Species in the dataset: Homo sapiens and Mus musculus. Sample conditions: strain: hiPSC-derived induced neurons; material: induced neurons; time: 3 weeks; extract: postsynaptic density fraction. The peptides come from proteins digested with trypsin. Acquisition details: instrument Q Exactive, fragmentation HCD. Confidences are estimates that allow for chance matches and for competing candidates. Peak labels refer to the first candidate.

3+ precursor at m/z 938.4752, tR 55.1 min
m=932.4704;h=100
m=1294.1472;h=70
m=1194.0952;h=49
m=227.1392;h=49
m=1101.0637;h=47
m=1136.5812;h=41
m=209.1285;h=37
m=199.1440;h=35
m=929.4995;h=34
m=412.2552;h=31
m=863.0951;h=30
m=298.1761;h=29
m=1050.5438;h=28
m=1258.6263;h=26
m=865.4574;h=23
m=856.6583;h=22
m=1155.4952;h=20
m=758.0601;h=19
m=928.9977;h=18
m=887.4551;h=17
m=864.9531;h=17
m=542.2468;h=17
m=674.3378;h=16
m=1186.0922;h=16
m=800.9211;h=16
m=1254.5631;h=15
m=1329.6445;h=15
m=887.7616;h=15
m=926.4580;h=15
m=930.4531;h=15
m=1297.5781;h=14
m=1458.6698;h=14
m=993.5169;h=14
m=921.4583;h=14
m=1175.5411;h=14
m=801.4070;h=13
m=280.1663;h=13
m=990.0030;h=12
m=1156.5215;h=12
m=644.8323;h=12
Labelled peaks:
199.1440  a2
209.1285  b2-H2O
227.1392  b2
280.1663  b3-H2O
298.1761  b3
542.2468  b5
644.8323  y11²⁺
800.9211  y14²⁺
863.0951  y23³⁺
864.9531  y15²⁺
865.4574  y15²⁺ M+1
928.9977  y16²⁺
929.4995  y16²⁺ M+1
932.4704  precursor-H2O³⁺
993.5169  y17²⁺
1050.5438  y18²⁺
1101.0637  y19²⁺
1136.5812  y20²⁺
1194.0952  y21²⁺
1258.6263  y22²⁺
1294.1472  y23²⁺
1329.6445  y24²⁺
ID: [Acetyl]-LAAEDATNEKQALQGEREGLEETLR (prob. 80%)
Measured neutral mass: 2812.404 Da